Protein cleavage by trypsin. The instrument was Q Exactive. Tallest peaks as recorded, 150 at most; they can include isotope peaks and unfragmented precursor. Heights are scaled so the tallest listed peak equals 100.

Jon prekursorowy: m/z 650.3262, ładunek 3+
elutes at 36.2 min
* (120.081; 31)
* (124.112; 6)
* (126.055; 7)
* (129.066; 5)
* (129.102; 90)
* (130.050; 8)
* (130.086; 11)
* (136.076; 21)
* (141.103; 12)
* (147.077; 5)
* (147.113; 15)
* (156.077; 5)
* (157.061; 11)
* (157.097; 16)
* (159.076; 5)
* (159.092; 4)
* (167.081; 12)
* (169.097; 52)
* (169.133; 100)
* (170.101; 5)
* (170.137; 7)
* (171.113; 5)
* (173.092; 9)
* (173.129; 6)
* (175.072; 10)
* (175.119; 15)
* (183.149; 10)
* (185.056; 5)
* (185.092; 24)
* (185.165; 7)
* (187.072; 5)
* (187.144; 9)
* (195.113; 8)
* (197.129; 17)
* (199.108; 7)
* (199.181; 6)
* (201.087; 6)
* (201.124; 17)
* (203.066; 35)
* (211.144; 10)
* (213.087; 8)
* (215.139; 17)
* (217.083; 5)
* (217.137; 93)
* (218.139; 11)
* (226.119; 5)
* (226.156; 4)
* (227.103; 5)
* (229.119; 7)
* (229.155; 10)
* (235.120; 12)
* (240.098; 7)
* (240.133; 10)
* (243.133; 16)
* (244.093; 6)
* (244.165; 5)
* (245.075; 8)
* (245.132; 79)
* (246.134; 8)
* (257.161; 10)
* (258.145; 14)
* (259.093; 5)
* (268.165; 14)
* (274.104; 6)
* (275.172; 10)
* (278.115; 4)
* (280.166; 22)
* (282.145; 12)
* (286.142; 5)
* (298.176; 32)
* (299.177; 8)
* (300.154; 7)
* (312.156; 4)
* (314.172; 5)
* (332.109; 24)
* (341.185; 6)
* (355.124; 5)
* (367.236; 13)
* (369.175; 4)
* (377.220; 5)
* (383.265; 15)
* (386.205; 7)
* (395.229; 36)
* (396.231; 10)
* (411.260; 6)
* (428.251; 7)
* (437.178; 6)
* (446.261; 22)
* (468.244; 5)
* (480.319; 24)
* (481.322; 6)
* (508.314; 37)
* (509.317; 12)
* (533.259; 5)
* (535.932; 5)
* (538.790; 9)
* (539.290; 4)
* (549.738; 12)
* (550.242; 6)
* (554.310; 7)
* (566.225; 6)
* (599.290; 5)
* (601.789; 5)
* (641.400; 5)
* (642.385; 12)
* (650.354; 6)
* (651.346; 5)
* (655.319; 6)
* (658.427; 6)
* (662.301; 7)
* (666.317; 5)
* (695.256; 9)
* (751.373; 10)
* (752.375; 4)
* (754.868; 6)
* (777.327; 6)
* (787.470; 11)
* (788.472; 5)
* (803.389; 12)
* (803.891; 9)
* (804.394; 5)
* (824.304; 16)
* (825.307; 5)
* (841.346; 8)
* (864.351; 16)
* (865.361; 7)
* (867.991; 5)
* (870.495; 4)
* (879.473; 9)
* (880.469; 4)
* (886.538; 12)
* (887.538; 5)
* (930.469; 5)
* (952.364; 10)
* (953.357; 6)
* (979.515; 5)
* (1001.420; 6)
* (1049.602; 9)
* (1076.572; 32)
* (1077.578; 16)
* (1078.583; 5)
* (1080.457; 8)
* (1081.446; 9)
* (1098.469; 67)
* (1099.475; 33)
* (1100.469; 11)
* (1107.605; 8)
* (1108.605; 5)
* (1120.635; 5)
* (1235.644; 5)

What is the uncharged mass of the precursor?
The expression (m/z − 1.00728) × 3 evaluates to 1947.957 Da.

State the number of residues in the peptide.
17 residues long.

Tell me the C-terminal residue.
Lysine (K).

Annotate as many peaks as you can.
147.113 y1, 275.172 y2, 533.259 y4, 662.301 y5, 777.327 y6, 864.351 y7, 1001.420 y8, 1098.469 y9, 549.738 y9++, 754.868 y13++, 803.389 y14++, 535.932 y14+++, 245.132 b2, 129.102 y1-H2O, 130.086 y1-NH3, 257.161 y2-H2O, 258.145 y2-NH3, 386.205 y3-H2O, 1080.457 y9-H2O, 1081.446 y9-NH3, 217.137 a2, 280.166 PSL-H2O internal, 282.145 PPS internal, 298.176 PSL internal, 332.109 SDE internal, 395.229 PPSL internal, 411.260 PSLI internal, 437.178 PHSD internal, 508.314 PPSLI internal, 566.225 PHSDE internal, 218.139 a2 isotope, 246.134 b2 isotope, 299.177 PSL internal isotope, 396.231 PPSL internal isotope, 509.317 PPSLI internal isotope, 550.242 y9++ isotope, 803.891 y14++ isotope, 804.394 y14++ 2nd isotope, 865.361 y7 isotope, 1099.475 y9 isotope, 1100.469 y9 2nd isotope

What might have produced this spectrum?
LMVPPSLIPHSDEEEQK
Est. probability: 0.99